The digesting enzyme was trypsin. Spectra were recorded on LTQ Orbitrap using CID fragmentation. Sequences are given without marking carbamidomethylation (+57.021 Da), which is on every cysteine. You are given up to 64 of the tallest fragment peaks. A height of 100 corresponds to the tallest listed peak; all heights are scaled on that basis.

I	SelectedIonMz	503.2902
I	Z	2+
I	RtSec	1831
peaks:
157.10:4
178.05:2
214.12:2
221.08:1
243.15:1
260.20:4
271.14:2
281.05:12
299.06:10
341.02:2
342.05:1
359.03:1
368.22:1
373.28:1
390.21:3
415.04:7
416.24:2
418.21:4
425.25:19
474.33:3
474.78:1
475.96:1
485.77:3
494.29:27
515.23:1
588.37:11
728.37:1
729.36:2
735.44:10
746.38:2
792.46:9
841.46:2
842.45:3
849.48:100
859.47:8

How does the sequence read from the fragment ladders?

Given a precursor m/z of 503.2902 and a charge of 2+, the neutral mass equals 1004.566 Da.

Beginning at water plus a proton (19.018), read the y ions from the C-terminus:
y2 260.20: +241.18 = tentatively K + L/I, order unknown
y3 373.28: +113.08 = L/I
y4 474.33: +101.05 = T
y5 588.37: +114.04 = N
y6 735.44: +147.07 = F
y7 792.46: +57.02 = G
y8 849.48: +57.02 = G
MH+ minus the last y ion: 156.09 = tentatively R, or G + V, order unknown

b series, read from the N-terminus, beginning at a proton (1.007):
b 157.10: +156.09 = tentatively R, or G + V, order unknown
b 214.12: +57.02 = G
b 271.14: +57.02 = G
b 418.21: +147.07 = F
b 746.38: +328.17 = a stretch that the mass alone does not identify
b 859.47: +113.09 = L/I
Whole peptide (MH+, less water) minus the last b ion: 128.09 = K

Putting the steps together: <gap 156.09>GGFNTLLK. This is not a full sequence. Mass does not tell L from I, so L stands for either.

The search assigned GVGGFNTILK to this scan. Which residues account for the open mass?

The gap of 156.09 is GV, calculated 156.090.
Calculated mass 1004.565 Da; observed 1004.566 Da.

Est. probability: 99%
Peak identities:
  849.48 y8
  494.29 precursor-H2O(2+)
  425.25 y8(2+)
  588.37 y5
  735.44 y6
  792.46 y7
  859.47 b9
  418.21 b5
  157.10 b2
  260.20 y2
  390.21 a5
  842.45 b9-NH3
  474.33 y4
  841.46 b9-H2O
  729.36 b8-NH3
  746.38 b8
  271.14 b4
  214.12 b3
  416.24 y8-H2O(2+)
  373.28 y3
  368.22 y6(2+)
  474.78 y9(2+)
  243.15 a4
  515.23 b6-NH3
  728.37 b8-H2O